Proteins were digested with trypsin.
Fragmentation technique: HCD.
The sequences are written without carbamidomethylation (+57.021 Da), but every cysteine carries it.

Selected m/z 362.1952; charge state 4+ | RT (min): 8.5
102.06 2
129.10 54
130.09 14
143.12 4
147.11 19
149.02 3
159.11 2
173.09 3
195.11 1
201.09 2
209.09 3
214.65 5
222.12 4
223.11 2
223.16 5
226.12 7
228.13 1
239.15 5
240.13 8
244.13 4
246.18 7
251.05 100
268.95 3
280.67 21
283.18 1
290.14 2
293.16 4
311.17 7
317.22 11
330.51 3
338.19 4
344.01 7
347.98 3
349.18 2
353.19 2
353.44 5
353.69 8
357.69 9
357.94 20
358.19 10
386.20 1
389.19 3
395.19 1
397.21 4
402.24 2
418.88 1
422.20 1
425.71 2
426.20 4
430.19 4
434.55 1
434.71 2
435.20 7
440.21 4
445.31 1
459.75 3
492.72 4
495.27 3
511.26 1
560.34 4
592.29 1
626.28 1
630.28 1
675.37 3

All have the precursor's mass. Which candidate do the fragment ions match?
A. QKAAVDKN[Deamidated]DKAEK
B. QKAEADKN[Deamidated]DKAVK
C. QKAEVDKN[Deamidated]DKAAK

The answer is B. Ion types: b and y; matched: 2 for A, 16 for B and 4 for C.

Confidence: 0.99
Assignments:
147.11	y1
246.18	y2
317.22	y3
159.11	y3^2
445.31	y4
223.16	y4^2
560.34	y5
280.67	y5^2
675.37	y6
338.19	y6^2
402.24	y7^2
459.75	y8^2
495.27	y9^2
330.51	y9^3
397.21	y11^3
386.20	b7^2
129.10	y1-H2O
130.09	y1-NH3
214.65	y4-NH3^2
239.15	b2-H2O
240.13	b2-NH3
311.17	b3-NH3
440.21	b4-NH3
511.26	b5-NH3
626.28	b6-NH3
434.71	b8-H2O^2
435.20	b8-NH3^2
492.72	b9-NH3^2
592.29	b11-NH3^2
357.69	precursor-H2O^4
357.94	precursor-NH3^4
173.09	int. AE-CO
201.09	int. AE
244.13	int. DK
430.19	int. ADKN[Deamidated]
102.06	imm. E
358.19	precursor-NH3^4+i